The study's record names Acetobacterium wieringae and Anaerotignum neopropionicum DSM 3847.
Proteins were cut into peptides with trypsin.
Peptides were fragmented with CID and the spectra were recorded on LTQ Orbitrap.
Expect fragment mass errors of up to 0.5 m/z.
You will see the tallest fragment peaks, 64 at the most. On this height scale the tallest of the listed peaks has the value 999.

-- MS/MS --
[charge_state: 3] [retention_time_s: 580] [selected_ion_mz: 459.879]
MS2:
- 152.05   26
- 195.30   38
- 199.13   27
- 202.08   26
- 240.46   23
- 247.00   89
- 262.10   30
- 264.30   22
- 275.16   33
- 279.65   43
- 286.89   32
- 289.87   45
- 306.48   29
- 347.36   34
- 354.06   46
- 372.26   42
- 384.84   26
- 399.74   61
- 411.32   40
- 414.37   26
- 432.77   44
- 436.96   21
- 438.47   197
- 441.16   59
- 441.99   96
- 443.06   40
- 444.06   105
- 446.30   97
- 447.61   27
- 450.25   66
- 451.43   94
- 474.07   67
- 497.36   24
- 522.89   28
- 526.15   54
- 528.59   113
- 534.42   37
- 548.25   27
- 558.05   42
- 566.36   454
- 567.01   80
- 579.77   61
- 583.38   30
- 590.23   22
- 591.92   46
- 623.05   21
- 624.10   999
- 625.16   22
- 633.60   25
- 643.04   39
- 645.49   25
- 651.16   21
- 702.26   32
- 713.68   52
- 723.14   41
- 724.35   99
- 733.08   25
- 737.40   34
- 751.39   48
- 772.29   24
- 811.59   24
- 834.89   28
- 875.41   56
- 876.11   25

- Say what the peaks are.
  y4 at 446.30; y8 at 875.41; y8^2 at 438.47; y11^2 at 566.36; y12^2 at 624.10; b2 at 247.00; b11^2 at 567.01

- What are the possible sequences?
  MDGKAPANM(ox)EAAR
Confidence: 90%
Alternatives: none in contention

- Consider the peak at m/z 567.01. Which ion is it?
  The peak at m/z 567.01 is the ion b11^2, which here means the first 11 residues (MDGKAPANMEA), charge 2+.